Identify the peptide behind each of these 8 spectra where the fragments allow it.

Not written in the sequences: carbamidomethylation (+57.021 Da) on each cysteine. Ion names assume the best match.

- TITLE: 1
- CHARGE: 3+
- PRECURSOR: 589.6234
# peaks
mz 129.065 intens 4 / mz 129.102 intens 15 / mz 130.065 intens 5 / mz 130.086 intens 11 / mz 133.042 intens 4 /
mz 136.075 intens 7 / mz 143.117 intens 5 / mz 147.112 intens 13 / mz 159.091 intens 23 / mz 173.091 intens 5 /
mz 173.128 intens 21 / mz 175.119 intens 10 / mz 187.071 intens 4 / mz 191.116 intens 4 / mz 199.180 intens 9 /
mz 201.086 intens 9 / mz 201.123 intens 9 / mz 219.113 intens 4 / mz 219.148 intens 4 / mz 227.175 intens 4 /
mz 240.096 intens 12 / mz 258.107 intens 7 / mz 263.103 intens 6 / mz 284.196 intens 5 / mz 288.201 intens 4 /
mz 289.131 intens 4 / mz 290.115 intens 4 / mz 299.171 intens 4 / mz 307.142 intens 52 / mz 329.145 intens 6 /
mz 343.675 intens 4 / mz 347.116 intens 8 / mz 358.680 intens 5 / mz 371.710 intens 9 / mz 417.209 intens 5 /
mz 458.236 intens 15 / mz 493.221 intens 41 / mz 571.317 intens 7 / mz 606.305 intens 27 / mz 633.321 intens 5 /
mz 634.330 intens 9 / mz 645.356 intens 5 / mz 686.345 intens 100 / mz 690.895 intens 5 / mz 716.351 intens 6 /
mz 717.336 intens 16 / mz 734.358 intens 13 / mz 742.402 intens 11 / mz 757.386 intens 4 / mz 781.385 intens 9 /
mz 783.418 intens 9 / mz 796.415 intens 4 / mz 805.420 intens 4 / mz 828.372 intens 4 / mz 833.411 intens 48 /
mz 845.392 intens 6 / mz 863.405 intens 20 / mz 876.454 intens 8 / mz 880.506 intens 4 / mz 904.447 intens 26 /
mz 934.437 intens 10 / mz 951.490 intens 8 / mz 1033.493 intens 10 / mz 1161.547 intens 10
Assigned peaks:
129.10	y1-H2O
130.09	y1-NH3
133.04	imm. C(cam)
147.11	y1
159.09	imm. W
173.09	int. AE-CO
191.12	int. FA-CO
201.09	int. AE
219.11	int. FA
240.10	int. EQ-H2O
258.11	int. EQ
263.10	int. DF
289.13	y2-H2O
290.12	y2-NH3
307.14	y2
329.15	int. AEQ
343.68	b6++
347.12	int. WC
417.21	b7++
458.24	b4
493.22	y3
571.32	b5
606.31	y4
686.35	b6
717.34	y5-NH3
734.36	y5
805.42	a7
833.41	b7
845.39	y6-H2O
863.41	y6
876.45	a8
904.45	b8
934.44	y7
1033.49	b9
1161.55	b10
Proposed peptide: VRSDLDFAEQLWCK (0.99)
Mods: only the fixed ones
Chemical formula: C78H119N21O24S
Error: +1.5 ppm
Measured neutral mass: 1765.848 Da

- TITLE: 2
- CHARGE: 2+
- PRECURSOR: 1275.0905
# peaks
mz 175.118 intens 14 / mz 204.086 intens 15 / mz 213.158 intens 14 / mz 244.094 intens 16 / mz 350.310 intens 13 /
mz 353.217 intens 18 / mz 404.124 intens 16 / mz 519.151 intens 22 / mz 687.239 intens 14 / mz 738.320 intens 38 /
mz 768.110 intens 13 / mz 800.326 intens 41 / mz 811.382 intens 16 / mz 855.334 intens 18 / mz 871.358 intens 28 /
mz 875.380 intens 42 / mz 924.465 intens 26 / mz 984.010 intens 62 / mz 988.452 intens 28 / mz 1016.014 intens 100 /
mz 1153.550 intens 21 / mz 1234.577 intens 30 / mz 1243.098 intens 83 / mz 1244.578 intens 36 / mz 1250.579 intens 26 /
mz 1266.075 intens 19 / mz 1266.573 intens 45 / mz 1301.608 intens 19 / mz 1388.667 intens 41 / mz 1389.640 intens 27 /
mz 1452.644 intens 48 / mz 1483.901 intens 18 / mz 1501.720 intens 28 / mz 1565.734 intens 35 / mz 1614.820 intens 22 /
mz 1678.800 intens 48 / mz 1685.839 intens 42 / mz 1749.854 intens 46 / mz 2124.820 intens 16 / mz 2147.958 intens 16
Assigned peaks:
175.12	y1
213.16	int. VL
244.09	b2
353.22	int. PALA
404.12	b3
519.15	b4
687.24	b6
738.32	y6
800.33	b7
811.38	y7-CH4SO
871.36	b8
875.38	y7
924.47	y8-CH4SO
984.01	y18-CH4SO++
988.45	y8
1016.01	y18++
1153.55	y20++
1243.10	prec-CH4SO++
1250.58	y10
1266.08	prec-H2O++
1266.57	prec-NH3++
1301.61	y11-CH4SO
1388.67	y12-CH4SO
1452.64	y12
1501.72	y13-CH4SO
1565.73	y13
1614.82	y14-CH4SO
1678.80	y14
1685.84	y15-CH4SO
1749.85	y15
Proposed peptide: NECDPALALLSDYVLHNSNTM(ox)R (0.99)
Mods: oxidation on M21
Chemical formula: C106H169N31O38S2
Error: -0.9 ppm
Measured neutral mass: 2548.166 Da

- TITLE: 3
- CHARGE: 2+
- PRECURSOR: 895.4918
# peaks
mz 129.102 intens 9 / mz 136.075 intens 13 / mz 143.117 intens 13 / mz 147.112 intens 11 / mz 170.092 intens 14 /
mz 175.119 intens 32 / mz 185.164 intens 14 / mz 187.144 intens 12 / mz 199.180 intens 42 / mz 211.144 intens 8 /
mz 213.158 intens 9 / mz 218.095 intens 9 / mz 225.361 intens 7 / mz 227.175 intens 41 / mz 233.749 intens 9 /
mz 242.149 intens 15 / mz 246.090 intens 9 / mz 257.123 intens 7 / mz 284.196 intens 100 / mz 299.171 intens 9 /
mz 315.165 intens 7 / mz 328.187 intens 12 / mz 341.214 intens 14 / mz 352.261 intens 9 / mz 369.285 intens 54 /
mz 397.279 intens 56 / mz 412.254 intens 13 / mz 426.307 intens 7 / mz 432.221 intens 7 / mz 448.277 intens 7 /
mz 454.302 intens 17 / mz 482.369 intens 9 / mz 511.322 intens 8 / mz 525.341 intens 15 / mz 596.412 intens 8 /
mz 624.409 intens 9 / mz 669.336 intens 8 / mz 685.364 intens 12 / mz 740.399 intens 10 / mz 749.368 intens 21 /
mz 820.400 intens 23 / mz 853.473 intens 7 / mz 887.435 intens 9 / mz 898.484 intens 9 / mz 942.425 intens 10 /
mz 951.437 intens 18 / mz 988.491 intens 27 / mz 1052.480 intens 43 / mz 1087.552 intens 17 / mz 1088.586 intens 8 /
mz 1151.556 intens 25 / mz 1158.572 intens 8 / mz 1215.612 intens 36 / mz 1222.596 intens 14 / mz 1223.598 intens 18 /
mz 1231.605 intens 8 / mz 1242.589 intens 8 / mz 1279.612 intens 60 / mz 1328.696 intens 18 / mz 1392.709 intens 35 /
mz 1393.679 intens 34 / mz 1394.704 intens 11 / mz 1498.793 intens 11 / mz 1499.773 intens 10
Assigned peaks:
175.12	y1
199.18	a2
227.18	b2
242.15	int. IGA
284.20	b3
341.21	int. GIIG
369.29	a4
397.28	b4
432.22	y4
685.36	y7-CH4SO
749.37	y7
820.40	y8
887.44	y9-CH4SO
951.44	y9
988.49	y10-CH4SO
1052.48	y10
1087.55	y11-CH4SO
1151.56	y11
1215.61	y13-CH4SO
1222.60	y12
1223.60	y12 isotope
1279.61	y13
1328.70	y14-CH4SO
1392.71	y14
1498.79	y16-CH4SO
1499.77	y16-CH4SO isotope
Proposed peptide: LIGIIGAVTMAGIM(ox)AADR with an M+1 precursor (0.99)
Mods: oxidation on M14
Chemical formula: C77H137N21O23S2
Measured neutral mass: 1788.969 Da (M+1 peak)

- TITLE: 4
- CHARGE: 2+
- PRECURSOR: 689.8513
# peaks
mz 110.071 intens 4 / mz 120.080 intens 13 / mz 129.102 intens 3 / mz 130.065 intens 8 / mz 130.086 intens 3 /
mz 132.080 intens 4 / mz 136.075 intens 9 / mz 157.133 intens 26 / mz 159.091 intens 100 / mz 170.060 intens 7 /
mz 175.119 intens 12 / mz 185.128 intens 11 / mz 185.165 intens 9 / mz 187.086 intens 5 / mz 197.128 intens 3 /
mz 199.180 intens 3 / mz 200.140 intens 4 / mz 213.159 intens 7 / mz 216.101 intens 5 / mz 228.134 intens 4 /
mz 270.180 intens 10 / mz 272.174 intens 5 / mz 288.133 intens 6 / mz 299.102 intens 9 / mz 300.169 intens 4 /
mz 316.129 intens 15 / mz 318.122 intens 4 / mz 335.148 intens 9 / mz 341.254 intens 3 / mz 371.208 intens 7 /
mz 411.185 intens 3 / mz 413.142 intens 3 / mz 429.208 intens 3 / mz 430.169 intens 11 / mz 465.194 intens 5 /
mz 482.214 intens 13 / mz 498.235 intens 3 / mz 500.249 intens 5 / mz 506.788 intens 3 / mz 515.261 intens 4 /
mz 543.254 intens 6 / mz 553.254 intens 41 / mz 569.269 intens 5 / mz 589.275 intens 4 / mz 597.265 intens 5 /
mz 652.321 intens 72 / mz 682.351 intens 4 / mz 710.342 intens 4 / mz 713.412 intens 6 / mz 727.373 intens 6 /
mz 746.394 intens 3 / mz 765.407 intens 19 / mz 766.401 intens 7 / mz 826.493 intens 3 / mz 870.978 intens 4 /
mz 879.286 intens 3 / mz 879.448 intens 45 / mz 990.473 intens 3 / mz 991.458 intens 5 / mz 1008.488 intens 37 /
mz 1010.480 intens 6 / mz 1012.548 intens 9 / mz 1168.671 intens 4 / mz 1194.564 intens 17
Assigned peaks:
120.08	imm. F
157.13	a2
159.09	imm. W
175.12	y1
185.13	b2
185.17	int. IV-CO
200.14	int. NI-CO
213.16	int. IV
228.13	int. NI
272.17	int. LW-CO
288.13	int. WE-CO
300.17	int. LW
316.13	int. WE
318.12	y2-NH3
335.15	y2
371.21	b3
429.21	int. LWE
430.17	int. WEN
465.19	y3-NH3
482.21	y3
500.25	b4
543.25	int. LWEN
553.25	y4
589.28	y9-NH3++
597.27	b5-NH3
652.32	y5
710.34	b6-NH3
727.37	b6
765.41	y6
766.40	y6 isotope
879.45	y7
990.47	y8-H2O
991.46	y8-NH3
1008.49	y8
1194.56	y9
Proposed peptide: ALWENIVAFCR (0.99)
Mods: only the fixed ones
Chemical formula: C63H95N17O16S
Error: +1.2 ppm
Measured neutral mass: 1377.688 Da

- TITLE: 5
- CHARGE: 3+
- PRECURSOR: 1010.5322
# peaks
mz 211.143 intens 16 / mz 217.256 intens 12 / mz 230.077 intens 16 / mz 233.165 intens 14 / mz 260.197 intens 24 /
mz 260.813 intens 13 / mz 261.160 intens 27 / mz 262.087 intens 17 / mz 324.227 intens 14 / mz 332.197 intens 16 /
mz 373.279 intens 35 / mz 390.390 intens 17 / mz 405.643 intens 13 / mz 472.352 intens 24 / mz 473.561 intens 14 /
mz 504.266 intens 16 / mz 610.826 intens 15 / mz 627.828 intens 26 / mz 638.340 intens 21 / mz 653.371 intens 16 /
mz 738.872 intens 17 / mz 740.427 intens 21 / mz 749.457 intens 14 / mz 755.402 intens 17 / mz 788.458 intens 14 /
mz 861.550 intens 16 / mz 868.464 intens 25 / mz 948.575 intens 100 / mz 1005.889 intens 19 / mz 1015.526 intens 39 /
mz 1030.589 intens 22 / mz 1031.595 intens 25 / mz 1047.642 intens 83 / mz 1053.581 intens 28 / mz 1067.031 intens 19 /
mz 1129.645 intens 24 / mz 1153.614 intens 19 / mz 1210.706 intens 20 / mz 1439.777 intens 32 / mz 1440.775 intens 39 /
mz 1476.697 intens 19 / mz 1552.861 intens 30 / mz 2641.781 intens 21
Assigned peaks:
230.08	int. DN
233.17	a2
260.20	y2
261.16	b2
262.09	int. TC
332.20	b3
373.28	y3
472.35	y4
653.37	b6
738.87	b13++
861.55	y7
868.46	b8
948.58	y8
1015.53	b9
1047.64	y9
1210.71	y10
1439.78	y12
1440.78	y12 isotope
1552.86	y13
Proposed peptide: LFALHASQFSTCLLDNYVSLFEVLLK with an M+1 precursor (0.98)
Mods: only the fixed ones
Chemical formula: C142H218N32O39S
Measured neutral mass: 3028.575 Da (M+1 peak)

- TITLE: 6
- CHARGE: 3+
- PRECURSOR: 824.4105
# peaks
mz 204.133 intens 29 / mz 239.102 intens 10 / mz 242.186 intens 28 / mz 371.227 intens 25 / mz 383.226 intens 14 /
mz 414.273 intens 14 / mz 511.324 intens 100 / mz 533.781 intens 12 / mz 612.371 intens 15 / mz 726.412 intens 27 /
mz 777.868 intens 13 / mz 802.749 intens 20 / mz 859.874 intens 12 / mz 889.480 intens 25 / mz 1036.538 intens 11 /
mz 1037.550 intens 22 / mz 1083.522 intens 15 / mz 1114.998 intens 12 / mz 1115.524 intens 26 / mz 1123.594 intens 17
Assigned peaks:
204.13	y2
242.19	b2
371.23	b3
414.27	y4
511.32	y5
612.37	y6
726.41	y7
802.75	prec-CH4SO+++
889.48	y8
1036.54	y9
1037.55	y9 isotope
1123.59	y10
Proposed peptide: LKEIEKQDDM(ox)TSFYNTPPLGK with an M+1 precursor (0.99)
Mods: oxidation on M10
Chemical formula: C109H172N26O37S
Measured neutral mass: 2470.210 Da (M+1 peak)

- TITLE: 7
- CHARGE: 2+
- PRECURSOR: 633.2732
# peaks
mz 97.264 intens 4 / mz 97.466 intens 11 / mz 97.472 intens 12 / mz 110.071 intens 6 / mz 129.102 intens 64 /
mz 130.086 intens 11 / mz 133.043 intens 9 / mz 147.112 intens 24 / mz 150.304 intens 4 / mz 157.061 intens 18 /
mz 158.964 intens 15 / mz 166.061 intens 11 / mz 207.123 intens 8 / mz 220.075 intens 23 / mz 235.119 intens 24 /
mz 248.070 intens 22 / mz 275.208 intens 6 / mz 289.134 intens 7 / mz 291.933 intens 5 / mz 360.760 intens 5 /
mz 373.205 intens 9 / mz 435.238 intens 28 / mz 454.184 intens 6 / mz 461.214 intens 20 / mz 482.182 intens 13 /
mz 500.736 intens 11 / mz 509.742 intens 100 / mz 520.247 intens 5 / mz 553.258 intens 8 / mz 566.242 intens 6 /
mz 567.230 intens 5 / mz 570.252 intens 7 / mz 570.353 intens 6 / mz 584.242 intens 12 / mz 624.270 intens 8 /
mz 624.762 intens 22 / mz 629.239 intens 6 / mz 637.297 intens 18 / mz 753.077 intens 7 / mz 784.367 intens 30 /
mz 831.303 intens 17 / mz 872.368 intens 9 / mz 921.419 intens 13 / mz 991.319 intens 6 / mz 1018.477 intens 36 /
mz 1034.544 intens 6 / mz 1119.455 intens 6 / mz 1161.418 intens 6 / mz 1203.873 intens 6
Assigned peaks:
110.07	imm. H
129.10	y1-H2O
130.09	y1-NH3
133.04	a1
147.11	y1
207.12	int. PH-CO
220.08	a2
235.12	int. PH
248.07	b2
275.21	y2
289.13	int. CK
435.24	y3
454.18	a4
461.21	y7++
482.18	b4
500.74	y8-H2O++
509.74	y8++
553.26	y9++
584.24	int. PHFSD
624.27	prec-H2O++
624.76	prec-NH3++
637.30	y5
784.37	y6
831.30	b7
921.42	y7
1018.48	y8
Proposed peptide: CSPHFSDCKK (0.99)
Mods: only the fixed ones
Chemical formula: C52H80N16O17S2
Error: -0.8 ppm
Measured neutral mass: 1264.532 Da

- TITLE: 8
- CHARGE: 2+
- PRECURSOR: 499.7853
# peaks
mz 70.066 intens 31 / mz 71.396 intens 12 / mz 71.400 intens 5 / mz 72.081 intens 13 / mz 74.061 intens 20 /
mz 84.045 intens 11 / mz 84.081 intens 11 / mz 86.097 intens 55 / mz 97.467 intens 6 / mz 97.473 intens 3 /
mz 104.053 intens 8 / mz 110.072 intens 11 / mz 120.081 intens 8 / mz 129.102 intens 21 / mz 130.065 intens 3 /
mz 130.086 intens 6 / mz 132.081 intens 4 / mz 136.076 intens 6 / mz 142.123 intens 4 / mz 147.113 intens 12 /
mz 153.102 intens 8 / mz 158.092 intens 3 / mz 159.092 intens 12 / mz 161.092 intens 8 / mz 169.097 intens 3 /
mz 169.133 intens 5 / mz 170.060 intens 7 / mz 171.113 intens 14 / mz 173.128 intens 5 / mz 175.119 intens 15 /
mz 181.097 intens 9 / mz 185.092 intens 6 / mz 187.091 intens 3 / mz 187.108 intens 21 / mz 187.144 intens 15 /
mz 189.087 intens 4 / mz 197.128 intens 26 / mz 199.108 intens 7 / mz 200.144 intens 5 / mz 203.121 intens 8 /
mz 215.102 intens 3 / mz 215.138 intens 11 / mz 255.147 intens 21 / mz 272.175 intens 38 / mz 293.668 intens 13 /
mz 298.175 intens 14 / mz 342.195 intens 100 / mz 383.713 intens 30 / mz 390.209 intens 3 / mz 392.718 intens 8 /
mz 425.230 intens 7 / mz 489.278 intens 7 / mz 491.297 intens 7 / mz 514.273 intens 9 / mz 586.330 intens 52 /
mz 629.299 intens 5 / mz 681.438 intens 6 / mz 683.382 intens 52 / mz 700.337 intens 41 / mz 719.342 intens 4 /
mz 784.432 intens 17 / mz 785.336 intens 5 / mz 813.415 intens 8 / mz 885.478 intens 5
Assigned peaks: none made
Proposed peptide: no confident match
Measured neutral mass: 997.556 Da

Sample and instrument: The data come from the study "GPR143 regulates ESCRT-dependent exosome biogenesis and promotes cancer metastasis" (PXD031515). The sample is from Homo sapiens. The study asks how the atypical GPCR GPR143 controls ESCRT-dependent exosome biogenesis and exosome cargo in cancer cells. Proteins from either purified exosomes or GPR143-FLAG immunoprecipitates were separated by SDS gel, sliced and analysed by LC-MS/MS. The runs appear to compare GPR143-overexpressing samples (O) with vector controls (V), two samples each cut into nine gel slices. Instrument | Q Exactive.